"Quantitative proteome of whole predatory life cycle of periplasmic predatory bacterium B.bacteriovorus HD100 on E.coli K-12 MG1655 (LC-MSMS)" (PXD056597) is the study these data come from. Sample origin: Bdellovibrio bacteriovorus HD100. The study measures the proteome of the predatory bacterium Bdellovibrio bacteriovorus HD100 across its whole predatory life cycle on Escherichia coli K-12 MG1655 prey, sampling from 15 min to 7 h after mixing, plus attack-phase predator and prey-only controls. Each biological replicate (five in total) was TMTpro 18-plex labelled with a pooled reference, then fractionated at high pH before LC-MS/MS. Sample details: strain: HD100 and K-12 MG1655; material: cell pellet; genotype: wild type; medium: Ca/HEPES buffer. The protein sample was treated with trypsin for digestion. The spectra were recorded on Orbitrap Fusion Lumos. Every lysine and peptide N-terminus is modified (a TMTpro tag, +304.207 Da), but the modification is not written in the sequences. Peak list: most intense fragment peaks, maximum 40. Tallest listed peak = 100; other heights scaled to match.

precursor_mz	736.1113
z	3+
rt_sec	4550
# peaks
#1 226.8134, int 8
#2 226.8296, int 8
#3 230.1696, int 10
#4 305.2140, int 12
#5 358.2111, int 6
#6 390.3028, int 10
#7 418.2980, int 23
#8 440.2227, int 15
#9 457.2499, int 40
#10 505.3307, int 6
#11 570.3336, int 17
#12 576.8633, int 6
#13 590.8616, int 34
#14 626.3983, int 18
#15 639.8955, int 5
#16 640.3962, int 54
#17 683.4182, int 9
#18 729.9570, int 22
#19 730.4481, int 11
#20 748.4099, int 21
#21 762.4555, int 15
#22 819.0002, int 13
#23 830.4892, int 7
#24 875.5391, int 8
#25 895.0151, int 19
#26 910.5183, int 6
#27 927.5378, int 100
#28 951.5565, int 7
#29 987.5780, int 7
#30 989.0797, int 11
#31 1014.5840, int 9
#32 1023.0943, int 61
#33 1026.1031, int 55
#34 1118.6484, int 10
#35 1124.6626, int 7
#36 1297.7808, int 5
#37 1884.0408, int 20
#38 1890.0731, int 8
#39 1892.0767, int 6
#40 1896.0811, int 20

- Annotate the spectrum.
  457.25 [y4], 570.33 [y5], 683.42 [y6], 830.49 [y7], 927.54 [y8], 729.96 [y10 2+], 895.02 [y13 2+], 418.30 [b1], 505.33 [b2], 748.41 [b4], 590.86 [b5 2+], 640.40 [b6 2+], 762.46 [b8 2+], 819.00 [b9 2+], 875.54 [b10 2+], 440.22 [y4-NH3], 910.52 [y8-NH3], 390.30 [a1], 358.21 [int PFI], 305.21 [intact tag]

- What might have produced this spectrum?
  ISQDKVPFILPANR, probability 0.99

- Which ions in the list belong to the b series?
  b1, b2, b4, b5, b6, b8, b9 and b10.